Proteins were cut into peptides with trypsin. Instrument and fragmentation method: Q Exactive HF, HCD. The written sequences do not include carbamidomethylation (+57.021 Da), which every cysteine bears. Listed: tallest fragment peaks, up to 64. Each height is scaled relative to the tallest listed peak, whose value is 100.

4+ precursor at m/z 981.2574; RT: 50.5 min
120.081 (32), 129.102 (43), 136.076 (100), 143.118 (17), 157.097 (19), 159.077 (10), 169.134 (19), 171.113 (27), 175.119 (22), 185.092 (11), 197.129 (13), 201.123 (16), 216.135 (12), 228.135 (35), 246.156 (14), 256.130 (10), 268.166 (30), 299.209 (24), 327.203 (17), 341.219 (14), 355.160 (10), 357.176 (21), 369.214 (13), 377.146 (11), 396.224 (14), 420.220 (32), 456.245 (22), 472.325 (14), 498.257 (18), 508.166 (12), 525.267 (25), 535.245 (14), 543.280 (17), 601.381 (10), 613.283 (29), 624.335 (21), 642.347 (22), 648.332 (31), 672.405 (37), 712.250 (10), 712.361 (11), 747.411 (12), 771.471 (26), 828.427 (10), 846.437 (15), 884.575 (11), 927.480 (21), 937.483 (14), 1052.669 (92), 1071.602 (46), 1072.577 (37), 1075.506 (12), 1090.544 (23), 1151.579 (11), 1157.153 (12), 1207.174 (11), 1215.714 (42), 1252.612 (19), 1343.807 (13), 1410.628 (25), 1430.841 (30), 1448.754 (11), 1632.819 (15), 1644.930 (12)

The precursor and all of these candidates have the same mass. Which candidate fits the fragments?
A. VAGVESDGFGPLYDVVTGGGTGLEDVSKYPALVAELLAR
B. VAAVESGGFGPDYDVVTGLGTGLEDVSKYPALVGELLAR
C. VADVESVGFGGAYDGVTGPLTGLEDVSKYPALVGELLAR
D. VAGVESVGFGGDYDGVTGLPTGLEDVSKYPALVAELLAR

(D)
A count of matched b and y ions gives 14 for A, 7 for B, 5 for C and 20 for D.

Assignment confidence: near certain, 99%
Fragment matches: 120.081 F immonium | 129.102 GV-CO internal | 136.076 Y immonium | 143.118 a2 | 157.097 GV internal | 159.077 TG internal | 171.113 b2 | 175.119 y1 | 201.123 VT internal | 216.135 SK internal | 228.135 b3 | 246.156 y2 | 256.130 PTG internal | 268.166 GLP internal | 299.209 a4 | 327.203 b4 | 357.176 AGVE internal | 369.214 TGLP internal | 377.146 FGGD internal | 456.245 b5 | 472.325 y4 | 498.257 PTGLE internal | 525.267 b6-H2O | 543.280 b6 | 613.283 PTGLED internal | 624.335 b7-H2O | 642.347 b7 | 672.405 y6 | 771.471 y7 | 828.427 b9-H2O | 846.437 b9 | 1071.602 y20++ | 1075.506 b12 | 1207.174 y23++ | 1215.714 y11 | 1343.807 y12 | 1410.628 b15 | 1430.841 y13 | 1644.930 y15